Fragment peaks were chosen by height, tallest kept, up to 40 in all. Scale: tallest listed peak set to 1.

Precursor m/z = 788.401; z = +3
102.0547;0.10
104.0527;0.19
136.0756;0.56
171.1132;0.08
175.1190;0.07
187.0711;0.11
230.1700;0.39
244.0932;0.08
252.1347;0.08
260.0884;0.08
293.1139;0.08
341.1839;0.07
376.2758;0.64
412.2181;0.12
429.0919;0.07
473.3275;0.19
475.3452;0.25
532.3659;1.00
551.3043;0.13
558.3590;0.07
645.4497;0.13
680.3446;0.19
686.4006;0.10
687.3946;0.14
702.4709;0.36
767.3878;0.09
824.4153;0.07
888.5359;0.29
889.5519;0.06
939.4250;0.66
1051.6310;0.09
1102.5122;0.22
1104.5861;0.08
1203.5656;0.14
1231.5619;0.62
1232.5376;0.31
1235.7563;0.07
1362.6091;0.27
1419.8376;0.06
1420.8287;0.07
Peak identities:
102.0547: immonium E
104.0527: immonium M
136.0756: immonium Y
171.1132: LG internal
187.0711: GE internal
230.1700: whole tag
244.0932: GEG internal
260.0884: SGD internal
293.1139: YE internal
376.2758: y1
475.3452: y2
532.3659: y3
551.3043: b3
645.4497: y4
680.3446: b4
702.4709: y5
888.5359: y7
939.4250: b7
Proposed peptide: [TMT6plex]-TGYESGDYEMLGEGLGVK[TMT6plex]
Confidence in the match: confident
Elemental formula: C98[13C]8H165N21[15N]2O35S; Theoretical neutral mass: 2362.1768 Da; Backbone bonds with an ion: 9 of 17; Residues whose order the peaks leave open: T1-Y3, S5-D7, Y8-L11, G12-E13

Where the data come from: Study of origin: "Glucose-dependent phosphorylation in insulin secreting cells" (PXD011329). The sample analysed here came from Rattus norvegicus. Experimental condition: strain: INS-1E; material: cell lysate; medium: Krebs-Ringer bicarbonate HEPES buffer; multiplexed conditions: high glucose 16.7 mM and low glucose 2.5 mM at 5, 30 and 60 min. The peptides result from digestion with trypsin. Analysis was carried out on LTQ Orbitrap Elite.